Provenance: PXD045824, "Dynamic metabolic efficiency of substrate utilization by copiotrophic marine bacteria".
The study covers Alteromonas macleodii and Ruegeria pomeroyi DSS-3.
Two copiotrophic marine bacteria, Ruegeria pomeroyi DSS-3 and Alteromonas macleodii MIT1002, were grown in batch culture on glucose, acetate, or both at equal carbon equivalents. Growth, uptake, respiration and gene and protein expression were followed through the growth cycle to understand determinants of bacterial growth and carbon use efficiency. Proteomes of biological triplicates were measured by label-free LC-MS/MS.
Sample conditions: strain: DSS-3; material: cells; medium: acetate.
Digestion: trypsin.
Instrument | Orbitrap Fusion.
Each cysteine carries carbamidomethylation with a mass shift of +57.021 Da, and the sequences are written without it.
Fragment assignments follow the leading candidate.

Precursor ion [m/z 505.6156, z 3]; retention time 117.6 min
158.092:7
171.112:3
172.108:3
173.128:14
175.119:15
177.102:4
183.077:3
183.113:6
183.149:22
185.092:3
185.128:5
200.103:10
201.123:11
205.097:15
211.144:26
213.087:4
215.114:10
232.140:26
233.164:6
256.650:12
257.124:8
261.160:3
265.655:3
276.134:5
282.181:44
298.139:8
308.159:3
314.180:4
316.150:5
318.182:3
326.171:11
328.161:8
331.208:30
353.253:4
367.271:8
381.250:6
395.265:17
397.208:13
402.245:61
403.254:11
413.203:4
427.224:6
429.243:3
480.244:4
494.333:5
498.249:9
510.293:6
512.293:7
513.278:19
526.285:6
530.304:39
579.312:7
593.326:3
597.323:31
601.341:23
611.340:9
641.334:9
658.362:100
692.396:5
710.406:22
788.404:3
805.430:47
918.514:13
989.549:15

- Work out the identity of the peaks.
  175.119 y1; 232.140 y2; 331.208 y3; 402.245 y4; 530.304 y5; 265.655 y5^2; 601.341 y6; 658.362 y7; 805.430 y8; 918.514 y9; 989.549 y10; 201.123 b2; 316.150 b3; 413.203 b4; 526.285 b5; 597.323 b6; 710.406 b7; 158.092 y1-NH3; 215.114 y2-NH3; 314.180 y3-NH3; 513.278 y5-NH3; 641.334 y7-NH3; 788.404 y8-NH3; 183.113 b2-H2O; 298.139 b3-H2O; 579.312 b6-H2O; 692.396 b7-H2O; 173.128 a2; 171.112 AV internal; 172.108 AQ-CO internal; 177.102 FG-CO internal; 183.149 PL-CO internal; 185.092 DP-CO internal; 185.128 LA internal; 200.103 AQ internal; 205.097 FG internal; 211.144 PL internal; 213.087 DP internal; 233.164 LF-CO internal; 257.124 GAQ internal; 261.160 LF internal; 276.134 FGA internal; 282.181 PLA internal; 318.182 LFG internal; 326.171 DPL internal; 328.161 GAQA internal; 395.265 PLAL internal; 397.208 DPLA internal

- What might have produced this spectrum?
  VTDPLALFGAQAVGR [firm, 99%]

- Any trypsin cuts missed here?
  It has none.

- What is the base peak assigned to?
  The m/z 658.362 peak is y7, meaning the last 7 residues (GAQAVGR), charge 1+.

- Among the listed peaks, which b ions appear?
  b2, b3, b4, b5, b6 and b7.

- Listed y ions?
  y1, y2, y3, y4, y5, y6, y7, y8, y9 and y10.